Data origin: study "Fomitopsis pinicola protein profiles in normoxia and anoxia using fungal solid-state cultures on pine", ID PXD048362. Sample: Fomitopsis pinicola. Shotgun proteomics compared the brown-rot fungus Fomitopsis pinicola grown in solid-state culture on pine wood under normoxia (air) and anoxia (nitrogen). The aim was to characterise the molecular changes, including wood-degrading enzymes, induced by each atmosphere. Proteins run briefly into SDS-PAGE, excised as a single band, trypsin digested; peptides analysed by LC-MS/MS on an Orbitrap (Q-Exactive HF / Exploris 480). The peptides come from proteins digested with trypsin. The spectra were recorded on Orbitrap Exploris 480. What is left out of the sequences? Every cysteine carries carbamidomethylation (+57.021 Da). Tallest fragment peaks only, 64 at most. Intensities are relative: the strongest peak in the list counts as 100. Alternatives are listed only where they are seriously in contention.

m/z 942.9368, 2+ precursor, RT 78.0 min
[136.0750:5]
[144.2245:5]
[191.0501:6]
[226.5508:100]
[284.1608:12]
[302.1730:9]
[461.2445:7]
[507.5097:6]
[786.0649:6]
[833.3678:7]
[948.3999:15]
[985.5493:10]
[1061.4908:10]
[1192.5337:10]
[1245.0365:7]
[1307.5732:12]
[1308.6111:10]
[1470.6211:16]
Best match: ISTLYDMLDEQDATNR - 99%
Elemental formula: C78H125N21O31S
Calculated mass: 1883.8571 Da
Error: +1.0 ppm
Share of listed intensity explained: 41%
Backbone bonds with an ion: 8 of 15
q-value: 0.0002
Measured neutral mass: 1883.859 Da
Order not fixed by the main ion series: I1-T3, E10-D12, A13-R16
Fragment assignments:
[136.0750:5] imm. Y
[144.2245:5] n/a
[191.0501:6] n/a
[226.5508:100] n/a
[284.1608:12] b3-H2O
[302.1730:9] b3
[461.2445:7] y4
[507.5097:6] n/a
[786.0649:6] n/a
[833.3678:7] y7
[948.3999:15] y8
[985.5493:10] n/a
[1061.4908:10] y9
[1192.5337:10] y10
[1245.0365:7] n/a
[1307.5732:12] y11
[1308.6111:10] n/a
[1470.6211:16] y12